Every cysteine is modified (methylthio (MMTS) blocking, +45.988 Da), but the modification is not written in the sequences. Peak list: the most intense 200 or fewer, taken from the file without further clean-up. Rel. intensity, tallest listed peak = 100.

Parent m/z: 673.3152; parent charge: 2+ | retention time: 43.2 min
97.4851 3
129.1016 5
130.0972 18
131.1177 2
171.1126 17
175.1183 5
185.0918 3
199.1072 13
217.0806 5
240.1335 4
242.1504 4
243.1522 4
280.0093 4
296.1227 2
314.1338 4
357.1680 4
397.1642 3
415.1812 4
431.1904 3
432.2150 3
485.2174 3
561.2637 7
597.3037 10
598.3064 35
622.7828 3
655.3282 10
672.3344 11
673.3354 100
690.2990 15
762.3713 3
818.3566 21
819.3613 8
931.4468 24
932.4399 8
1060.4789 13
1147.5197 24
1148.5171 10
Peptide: TPSELQEEQER - secure
Molecular formula: C54H88N16O24
Calculated mass: 1344.6157 Da
Matched intensity: 45%
Backbone bonds with an ion: 9 of 10
Taxon: Saccharomyces cerevisiae
Measured neutral mass: 1344.616 Da
What each peak is: 171.11 a2; 175.12 y1; 185.09 int. PS; 199.11 b2; 217.08 int. SE; 242.15 int. LQ; 296.12 int. PSE-H2O; 314.13 int. PSE; 397.16 b4-H2O; 415.18 b4; 432.22 y3; 561.26 y4; 622.78 y10++; 690.30 y5; 818.36 y6; 819.36 y6 M+1; 931.45 y7; 1060.48 y8; 1147.52 y9; 1148.52 y9 M+1

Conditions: Taxon: Saccharomyces cerevisiae. Conditions of this sample: material: whole cell lysate, affinity pulldown eluate; medium: YPD; time: mid-exponential phase. Proteins were cut into peptides with trypsin. Analysis was carried out on Q Exactive.